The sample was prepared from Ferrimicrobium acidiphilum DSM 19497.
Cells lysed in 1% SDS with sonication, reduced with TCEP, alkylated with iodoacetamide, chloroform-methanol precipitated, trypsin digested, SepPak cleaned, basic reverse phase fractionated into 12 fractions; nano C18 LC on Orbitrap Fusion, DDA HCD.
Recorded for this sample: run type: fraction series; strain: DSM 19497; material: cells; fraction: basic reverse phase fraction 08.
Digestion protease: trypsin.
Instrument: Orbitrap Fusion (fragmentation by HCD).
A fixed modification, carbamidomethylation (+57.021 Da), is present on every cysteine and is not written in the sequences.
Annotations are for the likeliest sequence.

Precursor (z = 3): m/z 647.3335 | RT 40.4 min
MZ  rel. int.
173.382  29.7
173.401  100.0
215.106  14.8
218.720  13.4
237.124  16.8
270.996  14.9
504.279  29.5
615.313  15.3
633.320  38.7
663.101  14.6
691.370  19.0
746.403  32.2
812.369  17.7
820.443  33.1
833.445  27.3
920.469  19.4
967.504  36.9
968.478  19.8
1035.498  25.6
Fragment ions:
237.124,a2
504.279,y4
615.313,y5-H2O
633.320,y5
691.370,b6
746.403,y6
833.445,y7
920.469,y8
1035.498,y9
Putative peptide: TYELALITDSSLEETVR, 90%
Modified residues: none | Molecular formula: C84H138N20O32 | Monoisotopic mass: 1938.9786 Da | Bond coverage: 7 of 16 | Source protein: Small ribosomal subunit protein bS6 (rpsF, A0A0D8FV68) | Position in protein: 13-29 | Residues whose order the peaks leave open: T1-L6, I7-T8, E14-R17